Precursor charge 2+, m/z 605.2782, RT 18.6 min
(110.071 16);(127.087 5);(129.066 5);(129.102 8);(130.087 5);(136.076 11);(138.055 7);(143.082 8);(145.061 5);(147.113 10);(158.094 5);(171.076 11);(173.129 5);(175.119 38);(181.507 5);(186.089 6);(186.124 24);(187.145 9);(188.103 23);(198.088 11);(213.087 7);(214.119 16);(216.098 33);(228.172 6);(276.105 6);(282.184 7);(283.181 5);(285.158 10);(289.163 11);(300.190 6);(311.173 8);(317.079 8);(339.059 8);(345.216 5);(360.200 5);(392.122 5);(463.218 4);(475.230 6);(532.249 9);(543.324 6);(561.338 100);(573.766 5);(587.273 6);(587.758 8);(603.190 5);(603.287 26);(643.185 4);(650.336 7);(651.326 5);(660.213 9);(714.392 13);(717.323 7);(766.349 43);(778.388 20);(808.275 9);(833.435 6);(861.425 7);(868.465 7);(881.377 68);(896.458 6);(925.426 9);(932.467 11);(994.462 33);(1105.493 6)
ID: NTIDYANENR
Match probability: 99%
Molecular formula: C49H76N16O20
Share of listed intensity explained: 40%
Backbone bonds with an ion: 7 of 9
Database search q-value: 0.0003
Protein: Nuclear pore complex protein Nup205 (Nup205, Q8IQV9)
Position in protein: 1996-2005
Species: Drosophila melanogaster
Neutral mass: 1208.542 Da
Identified fragments:
(110.071 16) ?;(127.087 5) ?;(129.066 5) ?;(129.102 8) ?;(130.087 5) ?;(136.076 11) immonium Y;(138.055 7) ?;(143.082 8) ?;(145.061 5) ?;(147.113 10) ?;(158.094 5) y1-NH3;(171.076 11) ?;(173.129 5) ?;(175.119 38) y1;(181.507 5) ?;(186.089 6) ?;(186.124 24) ?;(187.145 9) ?;(188.103 23) a2;(198.088 11) b2-H2O;(213.087 7) ?;(214.119 16) ?;(216.098 33) b2;(228.172 6) ?;(276.105 6) ?;(282.184 7) ?;(283.181 5) ?;(285.158 10) ?;(289.163 11) y2;(300.190 6) ?;(311.173 8) b3-H2O;(317.079 8) ?;(339.059 8) ?;(345.216 5) ?;(360.200 5) ?;(392.122 5) ?;(463.218 4) int IDYA;(475.230 6) ?;(532.249 9) y4;(543.324 6) ?;(561.338 100) ?;(573.766 5) ?;(587.273 6) ?;(587.758 8) ?;(603.190 5) ?;(603.287 26) y5;(643.185 4) ?;(650.336 7) ?;(651.326 5) ?;(660.213 9) ?;(714.392 13) ?;(717.323 7) ?;(766.349 43) y6;(778.388 20) ?;(808.275 9) ?;(833.435 6) ?;(861.425 7) ?;(868.465 7) ?;(881.377 68) y7;(896.458 6) ?;(925.426 9) ?;(932.467 11) ?;(994.462 33) y8;(1105.493 6) ?

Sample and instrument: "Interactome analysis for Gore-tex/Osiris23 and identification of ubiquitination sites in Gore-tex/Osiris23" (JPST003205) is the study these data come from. Taxonomy: Drosophila melanogaster. The sample: strain: Schneider 2 (S2) cells; material: cultured cells; medium: Sf-900II serum-free medium. Enzyme used for proteolysis: trypsin.